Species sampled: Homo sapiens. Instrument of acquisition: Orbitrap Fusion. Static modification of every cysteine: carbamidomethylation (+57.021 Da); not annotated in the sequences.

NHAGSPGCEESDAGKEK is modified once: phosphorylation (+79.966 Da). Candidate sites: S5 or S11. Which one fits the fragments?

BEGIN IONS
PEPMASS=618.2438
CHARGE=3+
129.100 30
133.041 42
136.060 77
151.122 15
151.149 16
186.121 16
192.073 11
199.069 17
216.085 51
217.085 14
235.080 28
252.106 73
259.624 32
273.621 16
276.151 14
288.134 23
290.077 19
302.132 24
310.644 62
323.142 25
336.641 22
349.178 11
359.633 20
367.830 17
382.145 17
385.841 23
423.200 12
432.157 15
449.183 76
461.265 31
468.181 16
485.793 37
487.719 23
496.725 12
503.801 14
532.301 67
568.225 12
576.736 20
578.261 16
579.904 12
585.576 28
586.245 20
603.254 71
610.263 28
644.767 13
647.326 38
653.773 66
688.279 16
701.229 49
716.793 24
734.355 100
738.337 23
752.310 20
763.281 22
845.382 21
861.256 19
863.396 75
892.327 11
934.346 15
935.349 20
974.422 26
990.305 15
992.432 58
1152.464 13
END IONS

Ion evidence (y12^2+ at 653.773, y7 at 734.355 and y8 at 863.396) fits S5, not S11. site: S5 | peptide: NHAGS[Phospho]PGCEESDAGKEK.

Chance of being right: 99%
Explained peaks:
- y1-H2O, 129.100
- immonium C(cam), 133.041
- internal-GK, 186.121
- b2-NH3, 235.080
- b2, 252.106
- b6-H3PO4^2+, 273.621
- y2, 276.151
- internal-CE, 290.077
- b7-H3PO4^2+, 302.132
- b3, 323.142
- b8-H3PO4^2+, 382.145
- y8-H2O^2+, 423.200
- b5-H3PO4, 449.183
- y4, 461.265
- y9-H2O^2+, 487.719
- y9^2+, 496.725
- y5, 532.301
- y10-NH3^2+, 568.225
- y10^2+, 576.736
- precursor-H3PO4^3+, 585.576
- b7-H3PO4, 603.254
- y12-H2O^2+, 644.767
- y6, 647.326
- y12^2+, 653.773
- y13-H3PO4^2+, 688.279
- b7, 701.229
- y14-H3PO4^2+, 716.793
- y7, 734.355
- y15-H3PO4^2+, 752.310
- b8-H3PO4, 763.281
- y8-H2O, 845.382
- b8, 861.256
- y8, 863.396
- b9-H3PO4, 892.327
- y9-H2O, 974.422
- b9, 990.305
- y9, 992.432
- y10, 1152.464